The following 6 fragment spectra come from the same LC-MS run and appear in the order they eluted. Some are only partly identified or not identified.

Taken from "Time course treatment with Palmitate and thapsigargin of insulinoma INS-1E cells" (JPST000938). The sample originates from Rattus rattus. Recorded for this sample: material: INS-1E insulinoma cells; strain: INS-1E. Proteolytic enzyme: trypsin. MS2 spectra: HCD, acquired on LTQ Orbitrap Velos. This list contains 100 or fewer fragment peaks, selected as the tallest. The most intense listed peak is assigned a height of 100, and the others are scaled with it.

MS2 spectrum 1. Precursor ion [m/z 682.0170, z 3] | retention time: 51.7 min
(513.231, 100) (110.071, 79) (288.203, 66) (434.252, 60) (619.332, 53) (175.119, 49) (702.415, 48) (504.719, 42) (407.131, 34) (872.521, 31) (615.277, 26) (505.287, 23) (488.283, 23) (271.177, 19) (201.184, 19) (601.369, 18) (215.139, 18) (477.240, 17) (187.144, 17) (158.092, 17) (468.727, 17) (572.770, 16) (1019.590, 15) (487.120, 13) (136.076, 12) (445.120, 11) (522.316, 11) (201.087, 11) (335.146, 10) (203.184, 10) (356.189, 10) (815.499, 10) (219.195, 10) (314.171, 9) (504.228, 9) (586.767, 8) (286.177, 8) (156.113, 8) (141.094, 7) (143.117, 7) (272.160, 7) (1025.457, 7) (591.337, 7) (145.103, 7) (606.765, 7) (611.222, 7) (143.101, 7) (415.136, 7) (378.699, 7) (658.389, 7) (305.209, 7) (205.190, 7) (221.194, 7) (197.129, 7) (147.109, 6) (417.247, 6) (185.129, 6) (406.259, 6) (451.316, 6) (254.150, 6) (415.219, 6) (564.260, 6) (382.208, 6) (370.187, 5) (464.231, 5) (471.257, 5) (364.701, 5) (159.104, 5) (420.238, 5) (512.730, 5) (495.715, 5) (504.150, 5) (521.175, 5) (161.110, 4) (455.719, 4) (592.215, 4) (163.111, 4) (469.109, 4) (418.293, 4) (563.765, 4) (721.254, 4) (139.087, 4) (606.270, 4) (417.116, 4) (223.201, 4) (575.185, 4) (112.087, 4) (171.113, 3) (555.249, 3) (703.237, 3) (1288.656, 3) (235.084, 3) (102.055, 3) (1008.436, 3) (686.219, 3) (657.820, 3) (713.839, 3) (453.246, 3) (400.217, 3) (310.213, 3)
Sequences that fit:
- (itraq8)-EANHD(-h2o)GDFGITLAELR - 75%
- (itraq8)-EANHDGD(-h2o)FGITLAELR - 15%
These differ only in where the modification sits.
Source protein: Plasma membrane calcium-transporting ATPase 1 (Atp2b1, P11505); Location: 20-35
Fragment assignments (top candidate):
- y1 +R, 175.12
- y2 +L, 288.20
- y3 +E, 417.25
- y4 +A, 488.28
- y5 +L, 601.37
- y6 +T, 702.42
- y7 +I, 815.50
- y8 +G, 872.52
- y9 +F, 1019.59
- y12 +D(-h2o)GD, 1288.66
- b1 +(itraq8)-E, 434.25
- b2 +A, 505.29
- b3 +N, 619.33
- b4++ +H, 378.70
- b6++ +D(-h2o)G, 455.72
- b7 +D, 1025.46
- b7++, 513.23
- b8++ +F, 586.77
- b9++ +G, 615.28
- y1-NH3, 158.09
- y2-NH3, 271.18
- y3-NH3, 400.22
- y4-NH3, 471.26
- b4-NH3++, 370.19
- b7-NH3, 1008.44
- b7-H2O++, 504.23
- b7-NH3++, 504.72
- b9-H2O++, 606.27
- b9-NH3++, 606.77
- b11-NH3++, 713.84
- a1, 406.26
- a3, 591.34
- int GI-CO, 143.12
- int GI, 171.11
- int LA, 185.13
- int IT-CO, 187.14
- int IT-H2O, 197.13
- int AE, 201.09
- int IT, 215.14
- int HD(-h2o), 235.08
- int GIT-H2O, 254.15
- int GIT, 272.16
- int TLA, 286.18
- int LAE, 314.17
- int HD(-h2o)GD, 407.13
- int TLAE, 415.22
- imm E, 102.06
- imm H, 110.07
- imm R-NH3, 112.09
- intact tag, 305.21

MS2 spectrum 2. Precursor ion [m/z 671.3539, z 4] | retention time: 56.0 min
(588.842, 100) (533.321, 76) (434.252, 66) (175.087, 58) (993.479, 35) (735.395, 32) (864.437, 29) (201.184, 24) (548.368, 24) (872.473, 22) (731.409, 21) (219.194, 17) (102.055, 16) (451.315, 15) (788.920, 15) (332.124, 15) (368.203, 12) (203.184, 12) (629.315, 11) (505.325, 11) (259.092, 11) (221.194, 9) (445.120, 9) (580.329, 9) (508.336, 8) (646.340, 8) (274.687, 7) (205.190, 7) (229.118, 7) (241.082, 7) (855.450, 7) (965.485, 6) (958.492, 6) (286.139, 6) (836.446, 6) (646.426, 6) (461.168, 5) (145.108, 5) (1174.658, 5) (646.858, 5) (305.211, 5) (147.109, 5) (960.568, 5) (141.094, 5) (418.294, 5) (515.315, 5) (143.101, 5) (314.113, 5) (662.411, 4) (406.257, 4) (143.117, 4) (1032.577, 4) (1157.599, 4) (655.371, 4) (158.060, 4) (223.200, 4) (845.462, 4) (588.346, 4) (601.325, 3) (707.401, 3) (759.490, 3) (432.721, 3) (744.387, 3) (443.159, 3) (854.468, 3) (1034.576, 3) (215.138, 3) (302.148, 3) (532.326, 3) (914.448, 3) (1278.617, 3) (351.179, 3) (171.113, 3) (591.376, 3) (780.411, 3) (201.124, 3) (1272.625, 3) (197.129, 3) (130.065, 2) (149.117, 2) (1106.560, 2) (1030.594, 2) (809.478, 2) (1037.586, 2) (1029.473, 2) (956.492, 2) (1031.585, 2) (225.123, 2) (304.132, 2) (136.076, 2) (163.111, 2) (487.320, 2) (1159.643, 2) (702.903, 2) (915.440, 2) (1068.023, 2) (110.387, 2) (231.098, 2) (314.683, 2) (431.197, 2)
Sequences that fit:
- (itraq8)-EVW(ox)EELDGLDPNRFNPK(itraq8) - 90%
Molecular formula: C106[13C]14H184N30[15N]2O37; Theoretical neutral mass: 2681.3911 Da; Mass error: -1.7 ppm; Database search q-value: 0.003; Source protein: Nucleobindin-1 (Nucb1, Q63083); Location: 229-245
Fragment assignments:
- y1 +K(itraq8), 451.32
- y2 +P, 548.37
- y2++, 274.69
- y3 +N, 662.41
- y4 +F, 809.48
- y7++ +PNR, 588.84
- y9++ +LD, 702.90
- y10++ +G, 731.41
- y11++ +D, 788.92
- y12++ +L, 845.46
- b1 +(itraq8)-E, 434.25
- b2 +V, 533.32
- b3 +W(ox), 735.40
- b4 +E, 864.44
- b5 +E, 993.48
- b6 +L, 1106.56
- b8 +DG, 1278.62
- b15++, 1068.02
- y7-NH3, 1159.64
- y7-NH3++, 580.33
- y11-NH3++, 780.41
- y12-H2O++, 836.45
- b2-H2O, 515.32
- a1, 406.26
- a2, 505.33
- a3, 707.40
- a5, 965.49
- int GL-CO, 143.12
- int GL, 171.11
- int LD-CO, 201.12
- int LD, 229.12
- int EE-CO, 231.10
- int EE-H2O, 241.08
- int EE, 259.09
- int LDG, 286.14
- int VW(ox), 302.15
- int W(ox)E-CO, 304.13
- int W(ox)E-H2O, 314.11
- int W(ox)E, 332.12
- int PNR, 368.20
- int VW(ox)E, 431.20
- int W(ox)EE-H2O, 443.16
- int W(ox)EE, 461.17
- int PNRFN, 629.32
- imm E, 102.06
- intact tag, 305.21

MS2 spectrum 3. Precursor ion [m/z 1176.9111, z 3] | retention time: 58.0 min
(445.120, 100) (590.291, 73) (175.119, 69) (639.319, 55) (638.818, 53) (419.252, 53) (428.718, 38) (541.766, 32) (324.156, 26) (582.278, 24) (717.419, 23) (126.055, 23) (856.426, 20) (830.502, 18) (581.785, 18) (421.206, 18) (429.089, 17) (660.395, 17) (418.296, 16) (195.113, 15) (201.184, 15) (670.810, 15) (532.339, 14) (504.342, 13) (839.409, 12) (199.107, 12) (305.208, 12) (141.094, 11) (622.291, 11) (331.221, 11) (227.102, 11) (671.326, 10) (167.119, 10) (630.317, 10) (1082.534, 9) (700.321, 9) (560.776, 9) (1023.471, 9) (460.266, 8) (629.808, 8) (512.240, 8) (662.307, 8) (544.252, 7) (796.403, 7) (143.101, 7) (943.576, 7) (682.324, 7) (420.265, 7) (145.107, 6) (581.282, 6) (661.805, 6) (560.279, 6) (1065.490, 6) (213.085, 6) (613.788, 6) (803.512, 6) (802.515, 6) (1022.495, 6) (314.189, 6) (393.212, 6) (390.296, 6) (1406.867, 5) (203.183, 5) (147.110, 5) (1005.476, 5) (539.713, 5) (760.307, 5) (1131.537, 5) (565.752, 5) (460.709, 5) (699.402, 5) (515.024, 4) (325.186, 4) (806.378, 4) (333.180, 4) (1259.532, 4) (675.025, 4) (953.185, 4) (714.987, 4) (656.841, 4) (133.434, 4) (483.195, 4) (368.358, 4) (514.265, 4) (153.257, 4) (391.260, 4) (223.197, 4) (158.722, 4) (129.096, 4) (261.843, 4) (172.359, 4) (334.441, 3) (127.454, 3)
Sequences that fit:
- (itraq8)-NLQGLLQMAITAGSEEPDPPPEPM(diox)SEERR - 20%
- (itraq8)-NLQGLLQM(diox)AITAGSEEPDPPPEPMSEERR - 15%
These differ only in where the modification sits.
Fragment assignments (top candidate):
- y1 +R, 175.12
- y2 +R, 331.22
- y3 +E, 460.27
- y8, 1065.49
- y10 +PP, 1259.53
- b1 +(itraq8)-N, 419.25
- b2 +L, 532.34
- b3 +Q, 660.40
- b4 +G, 717.42
- b5 +L, 830.50
- b6 +L, 943.58
- y2-NH3, 314.19
- b4-H2O, 699.40
- a1, 391.26
- a2, 504.34
- a5, 802.52
- int PPE, 324.16
- int PPPE, 421.21
- intact tag, 305.21
- a5 iso1, 803.51

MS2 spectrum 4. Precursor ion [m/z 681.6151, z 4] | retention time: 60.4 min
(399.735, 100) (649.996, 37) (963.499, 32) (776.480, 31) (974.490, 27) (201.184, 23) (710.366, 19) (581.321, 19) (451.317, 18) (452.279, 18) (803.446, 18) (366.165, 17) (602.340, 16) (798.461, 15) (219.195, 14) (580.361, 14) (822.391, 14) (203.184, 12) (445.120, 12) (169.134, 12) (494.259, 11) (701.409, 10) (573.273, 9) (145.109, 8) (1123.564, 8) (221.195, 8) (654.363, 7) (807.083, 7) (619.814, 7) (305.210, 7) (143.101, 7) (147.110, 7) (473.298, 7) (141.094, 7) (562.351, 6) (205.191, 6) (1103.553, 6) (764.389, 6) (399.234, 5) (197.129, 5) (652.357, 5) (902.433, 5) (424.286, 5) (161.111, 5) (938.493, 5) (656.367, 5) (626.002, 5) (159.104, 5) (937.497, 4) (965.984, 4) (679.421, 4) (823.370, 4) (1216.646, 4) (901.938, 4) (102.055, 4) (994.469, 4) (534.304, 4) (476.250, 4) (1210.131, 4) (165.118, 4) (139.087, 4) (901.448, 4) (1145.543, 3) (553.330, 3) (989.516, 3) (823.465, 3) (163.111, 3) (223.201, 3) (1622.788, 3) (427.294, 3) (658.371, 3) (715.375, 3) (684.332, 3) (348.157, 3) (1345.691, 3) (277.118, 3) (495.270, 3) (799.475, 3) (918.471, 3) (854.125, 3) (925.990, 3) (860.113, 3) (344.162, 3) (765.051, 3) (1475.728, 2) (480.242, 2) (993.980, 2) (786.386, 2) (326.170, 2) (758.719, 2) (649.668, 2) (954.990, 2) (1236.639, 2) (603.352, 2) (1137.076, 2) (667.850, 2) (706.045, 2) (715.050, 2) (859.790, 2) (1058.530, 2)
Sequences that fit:
- (itraq8)-FEELNADLFRGTLDPVEK(itraq8) and a sodium ion in place of a proton (+21.982 Da), position not fixed by the fragments - 90%
Fragment assignments:
- y1 +K(itraq8), 451.32
- y2 +E, 580.36
- y3 +V, 679.42
- y4 +P, 776.48
- y11+++, 534.30
- y16+++, 715.05
- b1 +(itraq8)-F, 452.28
- b2 +E, 581.32
- b3 +E, 710.37
- b4 +L, 823.47
- b5 +N, 937.50
- b7 +AD, 1123.56
- b8 +L, 1236.64
- b14++, 974.49
- b17++ +PVE, 1137.08
- y2-H2O, 562.35
- b14-NH3++, 965.98
- a1, 424.29
- a2, 553.33
- int PVE, 326.17
- int LD(na)P, 348.16
- imm E, 102.06
- intact tag, 305.21
- y16+++ iso1, 715.38
- b5 iso1, 938.49

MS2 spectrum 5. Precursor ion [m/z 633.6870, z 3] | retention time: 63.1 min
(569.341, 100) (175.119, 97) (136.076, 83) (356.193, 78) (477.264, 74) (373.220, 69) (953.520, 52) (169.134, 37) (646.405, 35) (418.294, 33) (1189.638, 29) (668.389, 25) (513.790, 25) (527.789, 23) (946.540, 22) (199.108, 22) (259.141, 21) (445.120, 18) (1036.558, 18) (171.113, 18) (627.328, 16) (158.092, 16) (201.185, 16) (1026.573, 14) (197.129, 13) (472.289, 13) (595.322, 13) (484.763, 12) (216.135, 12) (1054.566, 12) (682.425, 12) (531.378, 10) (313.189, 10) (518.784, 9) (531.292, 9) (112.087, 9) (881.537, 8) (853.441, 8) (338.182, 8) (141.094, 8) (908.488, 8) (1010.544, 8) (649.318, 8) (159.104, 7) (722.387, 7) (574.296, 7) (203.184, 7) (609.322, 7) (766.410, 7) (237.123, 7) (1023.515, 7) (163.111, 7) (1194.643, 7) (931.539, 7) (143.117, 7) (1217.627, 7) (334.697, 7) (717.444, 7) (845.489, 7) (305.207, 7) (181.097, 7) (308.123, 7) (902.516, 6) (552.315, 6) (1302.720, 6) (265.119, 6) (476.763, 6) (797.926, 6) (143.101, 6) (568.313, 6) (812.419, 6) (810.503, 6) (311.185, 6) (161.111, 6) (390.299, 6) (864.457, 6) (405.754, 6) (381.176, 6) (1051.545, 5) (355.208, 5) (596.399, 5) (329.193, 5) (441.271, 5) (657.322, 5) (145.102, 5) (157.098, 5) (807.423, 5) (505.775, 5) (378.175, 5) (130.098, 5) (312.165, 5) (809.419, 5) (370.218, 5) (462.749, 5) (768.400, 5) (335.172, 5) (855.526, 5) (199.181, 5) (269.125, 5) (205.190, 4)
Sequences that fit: no confident match

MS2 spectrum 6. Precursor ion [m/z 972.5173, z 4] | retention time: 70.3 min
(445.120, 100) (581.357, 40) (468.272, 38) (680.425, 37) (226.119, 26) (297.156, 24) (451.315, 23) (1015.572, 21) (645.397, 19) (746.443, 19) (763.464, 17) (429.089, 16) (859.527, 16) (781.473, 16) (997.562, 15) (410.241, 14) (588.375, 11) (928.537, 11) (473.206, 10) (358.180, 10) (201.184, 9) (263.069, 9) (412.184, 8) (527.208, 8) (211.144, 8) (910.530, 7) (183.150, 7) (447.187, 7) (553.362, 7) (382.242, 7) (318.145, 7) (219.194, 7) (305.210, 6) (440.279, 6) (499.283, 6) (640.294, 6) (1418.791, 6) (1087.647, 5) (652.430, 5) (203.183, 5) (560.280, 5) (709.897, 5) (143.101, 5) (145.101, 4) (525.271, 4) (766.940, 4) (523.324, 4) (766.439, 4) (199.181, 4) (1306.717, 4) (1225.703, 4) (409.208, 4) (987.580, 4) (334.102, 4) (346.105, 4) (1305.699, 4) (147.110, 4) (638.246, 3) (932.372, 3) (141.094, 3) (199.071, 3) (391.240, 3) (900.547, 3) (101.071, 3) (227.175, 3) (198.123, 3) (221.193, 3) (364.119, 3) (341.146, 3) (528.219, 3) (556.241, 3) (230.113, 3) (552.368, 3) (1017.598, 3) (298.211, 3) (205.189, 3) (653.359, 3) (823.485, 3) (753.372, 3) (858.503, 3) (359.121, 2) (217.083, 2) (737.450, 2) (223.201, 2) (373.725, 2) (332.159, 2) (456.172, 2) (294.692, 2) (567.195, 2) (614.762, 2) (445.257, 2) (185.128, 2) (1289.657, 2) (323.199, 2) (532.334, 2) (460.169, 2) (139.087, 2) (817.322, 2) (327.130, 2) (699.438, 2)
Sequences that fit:
- (itraq8)-YLVTFSPLM(ox)DTQDDPQAIIIW(diox)DILTGHK(itraq8) - 70%
- (itraq8)-YLVTFSPLMDTQDDP(ox)QAIIIW(diox)DILTGHK(itraq8) - 15%
These differ only in where the modification sits.
Source protein: Eukaryotic translation initiation factor 3 subunit B (Eif3b, Q4G061); Location: 370-397
Fragment assignments (top candidate):
- y1 +K(itraq8), 451.32
- y2 +H, 588.38
- y2++, 294.69
- y3 +G, 645.40
- y3++, 323.20
- y4 +T, 746.44
- y4++, 373.73
- y5 +L, 859.53
- y7 +DI, 1087.65
- y8 +W(diox), 1305.70
- y8++, 653.36
- y9 +I, 1418.79
- y9++, 709.90
- y10++ +I, 766.44
- y12++ +AI, 858.50
- b1 +(itraq8)-Y, 468.27
- b2 +L, 581.36
- b3 +V, 680.43
- b4 +T, 781.47
- b5 +F, 928.54
- b6 +S, 1015.57
- b8 +PL, 1225.70
- b4-H2O, 763.46
- b5-H2O, 910.53
- b6-H2O, 997.56
- a1, 440.28
- a2, 553.36
- a3, 652.43
- a5, 900.55
- a6, 987.58
- int PL-CO, 183.15
- int AI, 185.13
- int PQ-CO, 198.12
- int DT-H2O, 199.07
- int II-CO, 199.18
- int PL, 211.14
- int DT, 217.08
- int PQ, 226.12
- int II, 227.18
- int TQ, 230.11
- int M(ox)D, 263.07
- int PQA, 297.16
- int AII, 298.21
- int IW(diox), 332.16
- int W(diox)D, 334.10
- int DPQ, 341.15
- int M(ox)DT-H2O, 346.11
- int PLM(ox), 358.18
- int QDD, 359.12
- int M(ox)DT, 364.12
- int PQAI, 410.24
- int DPQA, 412.18
- int IW(diox)D, 447.19
- int QDDP, 456.17
- int DTQD, 460.17
- int PLM(ox)D, 473.21
- int PQAII, 523.32
- imm Q, 101.07
- intact tag, 305.21
- y10++ iso1, 766.94
- y8 iso1, 1306.72